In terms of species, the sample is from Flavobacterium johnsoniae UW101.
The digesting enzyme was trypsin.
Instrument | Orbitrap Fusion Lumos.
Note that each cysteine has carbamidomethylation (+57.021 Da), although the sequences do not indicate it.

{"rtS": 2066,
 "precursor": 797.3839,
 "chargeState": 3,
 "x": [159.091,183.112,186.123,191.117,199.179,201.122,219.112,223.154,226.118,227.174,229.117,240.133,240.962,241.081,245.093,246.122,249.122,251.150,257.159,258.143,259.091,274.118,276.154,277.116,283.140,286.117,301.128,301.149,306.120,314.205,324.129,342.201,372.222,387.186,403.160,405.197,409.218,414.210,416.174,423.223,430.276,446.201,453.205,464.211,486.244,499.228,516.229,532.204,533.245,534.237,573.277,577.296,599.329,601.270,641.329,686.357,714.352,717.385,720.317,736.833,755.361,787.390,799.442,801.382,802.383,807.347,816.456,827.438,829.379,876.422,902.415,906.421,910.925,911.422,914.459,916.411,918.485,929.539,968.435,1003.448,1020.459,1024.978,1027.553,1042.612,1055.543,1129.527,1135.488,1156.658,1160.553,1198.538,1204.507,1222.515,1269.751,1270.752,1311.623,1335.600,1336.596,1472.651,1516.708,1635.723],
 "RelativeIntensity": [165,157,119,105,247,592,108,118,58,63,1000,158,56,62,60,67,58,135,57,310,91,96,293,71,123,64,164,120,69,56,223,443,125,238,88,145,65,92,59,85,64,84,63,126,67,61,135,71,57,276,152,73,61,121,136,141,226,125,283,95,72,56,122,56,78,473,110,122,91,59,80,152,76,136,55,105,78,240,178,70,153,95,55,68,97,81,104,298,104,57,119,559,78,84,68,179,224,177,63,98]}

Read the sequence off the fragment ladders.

Precursor record: m/z 797.3839 | charge 3+ | neutral mass 2389.130 Da.

y ladder (C-terminus first), start = water + proton (19.018):
y2 276.154: +257.136 = maybe A + W, or E + K, or R + T; order not shown
y3 405.197: +129.043 = E
y4 534.237: +129.040 = E
y5 720.317: +186.080 = W
y6 807.347: +87.030 = S
y7 906.421: +99.074 = V
y8 1020.459: +114.038 = N
y9 1135.488: +115.029 = D
y10 1222.515: +87.027 = S
y11 1335.600: +113.085 = L/I
y12 1472.651: +137.051 = H
y13 1635.723: +163.072 = Y
Delta (MH+ - last y): 754.41 = a stretch that the mass alone does not identify

b series, N-terminal end first, starting from the mass of a proton (1.007):
b2 229.117: +228.110 = maybe D + L/I, or E + V, or M + P; order not shown
b3 342.201: +113.084 = L/I
b? 918.485: +576.284 = a stretch that the mass alone does not identify
b? 1055.543: +137.058 = H

Across the two ladders, b 342.201 to the complement of y 1635.723: 413.22 = a stretch that the mass alone does not identify

These singly charged ions give only part of the sequence: <228.110>L<413.22>YHLSDNVSWEE<257.136>. L = Leu or Ile.

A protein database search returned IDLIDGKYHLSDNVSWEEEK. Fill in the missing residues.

Gap 228.110 -> ID (228.111)
Gap 413.22 -> IDGK (413.227)
Gap 257.136 -> EK (257.138)
The whole peptide comes to 2389.144 Da, against 2389.130 measured.

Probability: 0.99
Ion assignments: [(159.091, "W immonium"), (186.123, "int. GK"), (199.179, "int. LI-CO"), (201.122, "a2+"), (223.154, "int. HL-CO"), (227.174, "int. LI"), (229.117, "b2+"), (241.081, "int. EE-H2O"), (246.122, "int. SW-CO"), (251.150, "int. HL"), (258.143, "y2-H2O+"), (259.091, "int. EE"), (274.118, "int. SW"), (276.154, "y2+"), (301.128, "int. YH"), (301.149, "int. DGK"), (314.205, "a3+"), (342.201, "b3+"), (387.186, "y3-H2O+"), (403.160, "int. SWE"), (405.197, "y3+"), (414.210, "int. YHL"), (416.174, "int. SDNV"), (453.205, "int. HLSD"), (464.211, "int. DGKY"), (486.244, "int. GKYH"), (516.229, "y4-H2O+"), (532.204, "int. SWEE"), (534.237, "y4+"), (720.317, "y5+"), (736.833, "y12++"), (807.347, "y6+"), (902.415, "y15-NH3++"), (906.421, "y7+"), (910.925, "y15++"), (911.422, "y15++ iso1"), (918.485, "b8+"), (968.435, "y16++"), (1020.459, "y8+"), (1024.978, "y17++"), (1027.553, "a9+"), (1055.543, "b9+"), (1135.488, "y9+"), (1204.507, "y10-H2O+"), (1222.515, "y10+"), (1335.600, "y11+"), (1336.596, "y11+ iso1"), (1472.651, "y12+"), (1635.723, "y13+")]